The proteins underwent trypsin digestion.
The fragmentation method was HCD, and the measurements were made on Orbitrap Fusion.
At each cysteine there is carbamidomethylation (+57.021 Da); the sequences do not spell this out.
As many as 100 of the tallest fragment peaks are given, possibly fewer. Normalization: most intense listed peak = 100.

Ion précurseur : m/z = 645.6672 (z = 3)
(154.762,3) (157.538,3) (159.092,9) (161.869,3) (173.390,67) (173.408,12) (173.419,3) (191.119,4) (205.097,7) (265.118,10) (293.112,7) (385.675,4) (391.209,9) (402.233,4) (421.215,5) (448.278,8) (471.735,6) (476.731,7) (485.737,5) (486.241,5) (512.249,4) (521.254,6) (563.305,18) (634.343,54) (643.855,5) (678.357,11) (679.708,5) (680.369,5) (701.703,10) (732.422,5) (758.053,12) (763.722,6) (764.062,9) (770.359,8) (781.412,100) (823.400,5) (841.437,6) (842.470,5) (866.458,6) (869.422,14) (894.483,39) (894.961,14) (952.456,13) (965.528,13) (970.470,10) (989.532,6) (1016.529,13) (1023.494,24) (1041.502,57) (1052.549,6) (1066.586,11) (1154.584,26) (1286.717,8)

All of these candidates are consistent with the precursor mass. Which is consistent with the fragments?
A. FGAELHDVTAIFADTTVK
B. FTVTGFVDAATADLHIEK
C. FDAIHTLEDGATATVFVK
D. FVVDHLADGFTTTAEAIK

(A)

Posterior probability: 99%
Peak assignments: 448.278 = y4, 563.305 = y5, 634.343 = y6, 781.412 = y7, 391.209 = y7++, 894.483 = y8, 965.528 = y9, 1066.586 = y10, 205.097 = b2, 770.359 = b7, 385.675 = b7++, 869.422 = b8, 970.470 = b9, 485.737 = b9++, 1041.502 = b10, 521.254 = b10++, 1154.584 = b11, 952.456 = b9-H2O, 476.731 = b9-H2O++, 1023.494 = b10-H2O, 512.249 = b10-H2O++, 486.241 = b9++ isotope